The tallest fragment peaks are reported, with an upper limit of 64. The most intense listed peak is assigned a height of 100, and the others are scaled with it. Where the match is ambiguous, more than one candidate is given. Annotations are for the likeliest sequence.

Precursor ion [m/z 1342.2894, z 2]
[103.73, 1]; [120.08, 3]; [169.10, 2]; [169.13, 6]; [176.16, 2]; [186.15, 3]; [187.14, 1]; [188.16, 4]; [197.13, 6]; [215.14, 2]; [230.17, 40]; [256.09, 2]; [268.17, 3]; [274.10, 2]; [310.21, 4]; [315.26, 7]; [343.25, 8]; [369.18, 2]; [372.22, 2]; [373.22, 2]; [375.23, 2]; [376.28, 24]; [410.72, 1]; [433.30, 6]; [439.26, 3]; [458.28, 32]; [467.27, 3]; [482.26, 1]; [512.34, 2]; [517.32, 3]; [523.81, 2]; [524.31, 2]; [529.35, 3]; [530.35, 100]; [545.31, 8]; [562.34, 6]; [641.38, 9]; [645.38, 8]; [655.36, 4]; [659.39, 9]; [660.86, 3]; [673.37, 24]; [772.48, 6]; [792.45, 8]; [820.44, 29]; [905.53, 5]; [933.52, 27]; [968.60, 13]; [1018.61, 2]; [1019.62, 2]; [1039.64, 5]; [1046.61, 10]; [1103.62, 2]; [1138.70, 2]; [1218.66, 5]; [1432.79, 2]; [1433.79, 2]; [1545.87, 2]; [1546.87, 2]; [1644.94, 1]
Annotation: 376.28: y1 +K[TMT6plex]; 433.30: y2 +G; 530.35: y3 +P; 659.39: y4 +E; 772.48: y5 +L; 968.60: y7 +PV; 1039.64: y8 +A; 1138.70: y9 +V; 343.25: b1 +[TMT6plex]-I; 458.28: b2 +D; 545.31: b3 +S; 673.37: b4 +Q; 820.44: b5 +F; 933.52: b6 +L; 1046.61: b7 +I; 1103.62: b8 +G; 1218.66: b9 +D; 1432.79: b11 +TL; 1545.87: b12 +L; 1644.94: b13 +V; 512.34: y3-H2O; 641.38: y4-H2O; 655.36: b4-H2O; 315.26: a1; 517.32: a3; 645.38: a4; 792.45: a5; 905.53: a6; 1018.61: a7; 169.10: AP internal; 169.13: PV-CO internal; 187.14: TL-CO internal; 197.13: PV internal; 215.14: TL internal; 256.09: GDT-H2O internal; 268.17: VAP internal; 274.10: GDT internal; 310.21: PVL internal; 439.26: PVLE internal; 120.08: F immonium; 230.17: cleaved tag; 1019.62: a7 isotope; 1433.79: b11 isotope; 1546.87: b12 isotope
Best candidate: [TMT6plex]-IDSQFLIGDTLLVAPVLEPGK[TMT6plex]
Probability correct: 99%
Share of listed intensity explained: 92%
Bond coverage: 18 of 20
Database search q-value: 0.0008
From protein: Myogenesis-regulating glycosidase (Myorg, Q69ZQ1)
Species: Mus musculus
Order not shown by the fragments: T10-L11, P15-V16

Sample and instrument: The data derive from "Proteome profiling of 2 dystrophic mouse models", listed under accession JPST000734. Taxonomy: Mus musculus. The proteins had been digested by trypsin. Instrument: Q Exactive; fragmentation: HCD.